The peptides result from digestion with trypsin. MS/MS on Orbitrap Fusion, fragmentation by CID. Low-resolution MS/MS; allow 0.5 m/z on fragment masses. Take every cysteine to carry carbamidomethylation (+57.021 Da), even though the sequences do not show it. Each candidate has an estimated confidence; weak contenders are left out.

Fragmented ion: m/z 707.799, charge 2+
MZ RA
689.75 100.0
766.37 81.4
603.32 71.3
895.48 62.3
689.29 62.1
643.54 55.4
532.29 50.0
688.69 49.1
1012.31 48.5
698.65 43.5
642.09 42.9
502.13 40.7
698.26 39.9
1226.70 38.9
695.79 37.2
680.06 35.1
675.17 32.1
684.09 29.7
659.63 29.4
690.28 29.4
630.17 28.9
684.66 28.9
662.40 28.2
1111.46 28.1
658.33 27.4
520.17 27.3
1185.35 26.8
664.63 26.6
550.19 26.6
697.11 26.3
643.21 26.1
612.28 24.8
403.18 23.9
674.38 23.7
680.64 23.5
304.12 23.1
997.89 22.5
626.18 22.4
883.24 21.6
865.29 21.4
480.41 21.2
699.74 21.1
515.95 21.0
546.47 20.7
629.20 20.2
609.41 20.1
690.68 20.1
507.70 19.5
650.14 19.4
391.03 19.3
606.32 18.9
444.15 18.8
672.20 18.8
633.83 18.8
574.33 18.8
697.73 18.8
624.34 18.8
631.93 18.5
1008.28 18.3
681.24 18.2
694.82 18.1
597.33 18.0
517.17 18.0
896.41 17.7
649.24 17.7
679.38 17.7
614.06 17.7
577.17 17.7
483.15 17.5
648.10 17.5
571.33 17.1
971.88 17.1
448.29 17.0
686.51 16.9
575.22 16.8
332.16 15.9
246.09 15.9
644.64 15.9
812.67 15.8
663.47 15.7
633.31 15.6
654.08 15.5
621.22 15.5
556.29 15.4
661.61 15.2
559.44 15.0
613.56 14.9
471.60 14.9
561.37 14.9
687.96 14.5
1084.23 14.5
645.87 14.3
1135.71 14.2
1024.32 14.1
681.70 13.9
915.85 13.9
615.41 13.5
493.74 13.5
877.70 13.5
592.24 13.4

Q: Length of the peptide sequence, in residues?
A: Length: 12 residues.

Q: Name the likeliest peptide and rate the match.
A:
1. STSDEEYAEVER (99%)

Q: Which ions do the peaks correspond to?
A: 304.12: y2, 391.03: b4, 403.18: y3, 502.13: b5-H2O, 520.17: b5, 532.29: y4, 603.32: y5, 649.24: b6, 698.65: precursor-H2O++, 766.37: y6, 865.29: b8-H2O, 895.48: y7, 896.41: y7 iso1, 1012.31: b9, 1111.46: b10, 1226.70: y10

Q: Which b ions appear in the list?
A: b4, b5, b6, b9 and b10.

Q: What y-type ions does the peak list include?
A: y2, y3, y4, y5, y6, y7 and y10.

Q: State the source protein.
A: N-acetyltransferase domain-containing protein (AB1Y20_003343, A0AB34JE80), residues 639 to 650.